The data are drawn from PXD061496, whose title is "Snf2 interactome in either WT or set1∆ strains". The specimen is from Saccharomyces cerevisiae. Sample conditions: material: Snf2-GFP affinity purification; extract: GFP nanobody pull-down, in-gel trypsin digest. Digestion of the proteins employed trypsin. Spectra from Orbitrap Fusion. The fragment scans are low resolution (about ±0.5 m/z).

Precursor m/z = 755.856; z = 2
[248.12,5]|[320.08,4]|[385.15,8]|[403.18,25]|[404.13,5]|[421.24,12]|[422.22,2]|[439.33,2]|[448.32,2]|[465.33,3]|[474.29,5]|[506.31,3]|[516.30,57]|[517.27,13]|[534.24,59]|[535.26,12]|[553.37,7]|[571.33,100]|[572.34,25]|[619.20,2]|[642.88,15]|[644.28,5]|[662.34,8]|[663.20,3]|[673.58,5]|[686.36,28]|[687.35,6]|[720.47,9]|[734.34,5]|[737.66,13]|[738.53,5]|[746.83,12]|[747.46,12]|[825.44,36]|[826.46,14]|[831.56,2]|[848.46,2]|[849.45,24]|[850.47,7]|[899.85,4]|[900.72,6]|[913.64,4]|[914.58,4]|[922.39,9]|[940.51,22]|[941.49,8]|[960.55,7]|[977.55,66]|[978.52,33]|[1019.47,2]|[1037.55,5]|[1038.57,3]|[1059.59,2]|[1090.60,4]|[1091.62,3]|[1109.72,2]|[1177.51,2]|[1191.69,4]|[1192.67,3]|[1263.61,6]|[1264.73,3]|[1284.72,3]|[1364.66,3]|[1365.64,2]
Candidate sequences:
* [Formyl]-YQTIQYDPPETK | highly likely
Formula: C68H99N15O24
Explained intensity: 83%
Bond coverage: 9 of 11
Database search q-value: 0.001
Source protein: SWI/SNF chromatin-remodeling complex subunit SNF5 (SNF5, P18480)
Residues: 309-320
Neutral mass: 1509.697 Da
Fragment assignments:
[248.12,5] = y(2)|[320.08,4] = b(2)|[385.15,8] = ?|[403.18,25] = b(3)-H2O|[404.13,5] = ?|[421.24,12] = b(3)|[422.22,2] = b(3) 13C|[439.33,2] = ?|[448.32,2] = ?|[465.33,3] = ?|[474.29,5] = y(4)|[506.31,3] = a(4)|[516.30,57] = b(4)-H2O|[517.27,13] = ?|[534.24,59] = b(4)|[535.26,12] = b(4) 13C|[553.37,7] = y(5)-H2O|[571.33,100] = y(5)|[572.34,25] = y(5) 13C|[619.20,2] = ?|[642.88,15] = ?|[644.28,5] = b(5)-H2O|[662.34,8] = b(5)|[663.20,3] = b(5) 13C|[673.58,5] = ?|[686.36,28] = y(6)|[687.35,6] = y(6) 13C|[720.47,9] = ?|[734.34,5] = ?|[737.66,13] = ?|[738.53,5] = ?|[746.83,12] = parent-H2O^2|[747.46,12] = ?|[825.44,36] = b(6)|[826.46,14] = b(6) 13C|[831.56,2] = y(7)-H2O|[848.46,2] = ?|[849.45,24] = y(7)|[850.47,7] = y(7) 13C|[899.85,4] = ?|[900.72,6] = ?|[913.64,4] = ?|[914.58,4] = ?|[922.39,9] = b(7)-H2O|[940.51,22] = b(7)|[941.49,8] = b(7) 13C|[960.55,7] = y(8)-NH3|[977.55,66] = y(8)|[978.52,33] = y(8) 13C|[1019.47,2] = b(8)-H2O|[1037.55,5] = b(8)|[1038.57,3] = b(8) 13C|[1059.59,2] = ?|[1090.60,4] = y(9)|[1091.62,3] = ?|[1109.72,2] = ?|[1177.51,2] = ?|[1191.69,4] = y(10)|[1192.67,3] = y(10) 13C|[1263.61,6] = b(10)|[1264.73,3] = b(10) 13C|[1284.72,3] = ?|[1364.66,3] = b(11)|[1365.64,2] = b(11) 13C